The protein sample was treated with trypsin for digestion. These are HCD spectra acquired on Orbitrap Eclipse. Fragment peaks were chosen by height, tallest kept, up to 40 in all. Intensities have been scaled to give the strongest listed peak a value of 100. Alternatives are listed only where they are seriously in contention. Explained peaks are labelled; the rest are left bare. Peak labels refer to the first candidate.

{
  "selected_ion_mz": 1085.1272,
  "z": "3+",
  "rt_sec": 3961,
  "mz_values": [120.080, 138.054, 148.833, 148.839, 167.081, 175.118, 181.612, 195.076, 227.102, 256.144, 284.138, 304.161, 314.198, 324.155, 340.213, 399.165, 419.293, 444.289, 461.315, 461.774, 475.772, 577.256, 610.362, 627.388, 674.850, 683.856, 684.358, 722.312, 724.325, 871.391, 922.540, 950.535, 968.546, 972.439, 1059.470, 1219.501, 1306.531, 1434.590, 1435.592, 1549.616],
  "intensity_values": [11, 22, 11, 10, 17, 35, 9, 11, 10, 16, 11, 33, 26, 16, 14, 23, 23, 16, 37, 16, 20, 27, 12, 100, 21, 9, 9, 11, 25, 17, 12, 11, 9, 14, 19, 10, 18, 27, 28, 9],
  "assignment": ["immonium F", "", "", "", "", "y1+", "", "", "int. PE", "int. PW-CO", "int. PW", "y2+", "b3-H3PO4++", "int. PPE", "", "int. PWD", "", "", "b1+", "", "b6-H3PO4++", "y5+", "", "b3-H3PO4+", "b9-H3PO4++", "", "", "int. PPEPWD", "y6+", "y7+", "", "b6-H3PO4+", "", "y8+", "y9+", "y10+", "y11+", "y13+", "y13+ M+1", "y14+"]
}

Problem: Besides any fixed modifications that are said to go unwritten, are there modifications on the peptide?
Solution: Yes, it is modified: a TMTpro tag on the N-terminus, phosphorylation on S3 and carbamidomethylation on C16.

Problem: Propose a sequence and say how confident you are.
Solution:
1. [+304.2071]-RPS[+79.9663]PPEPWDEEDGASC[+57.0215]STFFGSEER | very high

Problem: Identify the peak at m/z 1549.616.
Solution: m/z 1549.616 is identified as y14+, representing the last 14 residues (DGASCSTFFGSEER), charge 1+.

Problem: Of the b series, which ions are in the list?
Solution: b1.